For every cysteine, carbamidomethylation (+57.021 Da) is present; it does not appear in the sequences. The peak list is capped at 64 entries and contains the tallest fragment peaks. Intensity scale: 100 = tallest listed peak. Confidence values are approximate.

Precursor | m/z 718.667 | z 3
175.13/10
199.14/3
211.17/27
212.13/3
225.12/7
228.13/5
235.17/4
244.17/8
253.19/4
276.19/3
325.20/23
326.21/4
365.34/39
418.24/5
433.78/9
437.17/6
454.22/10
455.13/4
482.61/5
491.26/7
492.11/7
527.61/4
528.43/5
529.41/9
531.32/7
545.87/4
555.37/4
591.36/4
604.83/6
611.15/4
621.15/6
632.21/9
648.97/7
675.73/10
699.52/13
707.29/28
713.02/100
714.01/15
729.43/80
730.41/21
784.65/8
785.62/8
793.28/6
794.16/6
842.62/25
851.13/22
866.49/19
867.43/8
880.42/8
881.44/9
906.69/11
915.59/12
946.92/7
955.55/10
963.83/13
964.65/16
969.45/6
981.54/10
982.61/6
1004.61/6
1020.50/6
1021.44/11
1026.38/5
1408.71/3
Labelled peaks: y_1 +R = 175.13, y_3 +NE = 418.24, y_4 +L = 531.32, y_6 +PT = 729.43, y_6++ = 365.34, y_7 +H = 866.49, y_7++ = 433.78, y_8 +D = 981.54, y_9++ +K = 555.37, y_13+++ = 529.41, y_14++ +D = 851.13, y_15++ +E = 915.59, y_16++ +N[Ammonia-loss] = 963.83, y_17++ +N = 1021.44, b_2 +IN = 228.13, b_3 +N[Ammonia-loss] = 325.20, b_4 +E = 454.22, y_15-H2O++ = 906.69, b_2-NH3 = 211.17, b_4-NH3 = 437.17, b_8-H2O = 880.42, b_8-NH3 = 881.44, b_12-NH3 = 1408.71, precursor-H2O+++ = 713.02, y_6 13C = 730.41, y_7 13C = 867.43, y_8 13C = 982.61
Leading candidate: INN[Ammonia-loss]EDNSQFKDHPTLNER
Conf.: likely
Precursor neutral mass: 2152.979 Da

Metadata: Sample origin: Homo sapiens. Digestion: trypsin. The spectra were recorded on Orbitrap Fusion Lumos. MS2 resolution: low (0.5 m/z tolerance).